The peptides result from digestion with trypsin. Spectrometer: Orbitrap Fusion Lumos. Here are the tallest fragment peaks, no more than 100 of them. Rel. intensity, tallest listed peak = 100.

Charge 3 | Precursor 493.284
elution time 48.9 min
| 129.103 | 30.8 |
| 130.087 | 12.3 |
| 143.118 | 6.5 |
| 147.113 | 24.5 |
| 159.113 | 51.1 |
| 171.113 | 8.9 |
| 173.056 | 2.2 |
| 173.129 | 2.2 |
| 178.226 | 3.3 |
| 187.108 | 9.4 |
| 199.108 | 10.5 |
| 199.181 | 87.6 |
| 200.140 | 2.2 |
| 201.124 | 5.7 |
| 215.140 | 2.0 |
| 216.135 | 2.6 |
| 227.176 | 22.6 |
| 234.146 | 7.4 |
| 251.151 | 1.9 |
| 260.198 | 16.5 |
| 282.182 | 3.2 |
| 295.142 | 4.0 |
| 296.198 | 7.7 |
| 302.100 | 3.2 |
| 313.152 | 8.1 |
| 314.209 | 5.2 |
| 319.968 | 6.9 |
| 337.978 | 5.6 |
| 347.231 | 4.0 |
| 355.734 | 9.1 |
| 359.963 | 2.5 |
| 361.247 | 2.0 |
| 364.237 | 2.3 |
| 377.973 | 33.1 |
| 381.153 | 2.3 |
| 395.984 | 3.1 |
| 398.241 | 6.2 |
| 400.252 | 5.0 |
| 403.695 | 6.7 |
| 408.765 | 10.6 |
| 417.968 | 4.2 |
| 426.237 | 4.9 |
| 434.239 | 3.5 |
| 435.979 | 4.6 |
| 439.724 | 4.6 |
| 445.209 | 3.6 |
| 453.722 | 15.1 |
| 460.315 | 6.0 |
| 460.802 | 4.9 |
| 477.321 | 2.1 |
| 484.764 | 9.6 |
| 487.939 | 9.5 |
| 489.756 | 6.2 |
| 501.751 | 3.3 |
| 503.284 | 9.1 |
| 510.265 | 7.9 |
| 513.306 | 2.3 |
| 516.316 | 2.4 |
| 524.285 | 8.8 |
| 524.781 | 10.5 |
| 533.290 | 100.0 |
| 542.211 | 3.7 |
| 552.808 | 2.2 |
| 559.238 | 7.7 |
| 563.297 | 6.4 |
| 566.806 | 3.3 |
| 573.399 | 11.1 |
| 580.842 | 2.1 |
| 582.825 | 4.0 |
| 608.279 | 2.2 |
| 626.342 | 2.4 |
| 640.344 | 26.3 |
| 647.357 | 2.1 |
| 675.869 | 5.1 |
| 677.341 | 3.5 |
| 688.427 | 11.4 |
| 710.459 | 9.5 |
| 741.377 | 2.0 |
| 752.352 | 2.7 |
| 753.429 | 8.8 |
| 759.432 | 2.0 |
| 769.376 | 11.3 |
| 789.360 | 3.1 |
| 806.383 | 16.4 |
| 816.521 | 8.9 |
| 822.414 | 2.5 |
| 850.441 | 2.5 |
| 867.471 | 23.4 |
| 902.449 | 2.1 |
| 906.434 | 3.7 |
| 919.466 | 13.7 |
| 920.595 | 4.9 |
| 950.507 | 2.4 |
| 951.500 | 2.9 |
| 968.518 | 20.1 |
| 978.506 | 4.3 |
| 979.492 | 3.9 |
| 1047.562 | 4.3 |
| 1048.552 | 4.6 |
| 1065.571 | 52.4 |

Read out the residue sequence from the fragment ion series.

With m/z 493.284 and charge 3+, the precursor has a neutral mass of 1476.830 Da.

y series, C-terminal residue first, counted from water plus a proton (19.018):
y1 147.113: +128.095 = K
y2 260.198: +113.085 = L/I
y4 503.284: +243.086 = a mass that would fit D + Q, or E + N, or G + W
y5 640.344: +137.060 = H
y6 753.429: +113.085 = L/I
y7 867.471: +114.042 = N
y8 968.518: +101.047 = T
y9 1065.571: +97.053 = P
Between the last y ion and the whole peptide (MH+): 412.27 = a stretch that the mass alone does not identify

b series | from N-terminus | start H+ (1.007):
b2 227.176: +226.169 = tentatively L/I + L/I
b3 314.209: +87.033 = S

Between the cleavages of b 314.209 and y 1065.571, by the precursor mass: 99.06 = V

That gives (226.169 Da)SVPTNLH(243.086 Da)LK; these steps do not settle the rest. Read L as L or I.

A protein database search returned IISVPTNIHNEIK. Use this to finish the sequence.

226.169 Da is II, whose residues add up to 226.168.
243.086 Da is NE, whose residues add up to 243.086.
The whole peptide comes to 1476.830 Da, against 1476.830 measured.

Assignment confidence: 0.99
Identified fragments:
  129.103 y1-H2O
  130.087 y1-NH3
  147.113 y1
  159.113 internal SV-CO
  171.113 internal PT-CO
  173.129 internal IS-CO
  187.108 internal SV
  199.108 internal PT
  199.181 a2
  201.124 internal IS
  227.176 b2
  251.151 internal IH
  260.198 y2
  295.142 internal PTN-H2O
  296.198 b3-H2O
  313.152 internal PTN
  314.209 b3
  381.153 internal HNE
  426.237 internal PTNI
  434.239 y7 2+
  484.764 y8 2+
  503.284 y4
  524.285 y9-H2O 2+
  524.781 y9-NH3 2+
  533.290 y9 2+
  563.297 internal PTNIH
  582.825 y10 2+
  626.342 y11 2+
  640.344 y5
  677.341 internal PTNIHN
  753.429 y6
  850.441 y7-NH3
  867.471 y7
  950.507 y8-H2O
  951.500 y8-NH3
  968.518 y8
  1047.562 y9-H2O
  1048.552 y9-NH3
  1065.571 y9
Likely also present: KGDEEPIHIILSK, 3+, precursor 493.61. Ions: y2 234.146, y3 347.231, y4 460.315, b5 559.238, y5 573.399, y6 710.459, b7 769.376, b8 906.434, y8 920.595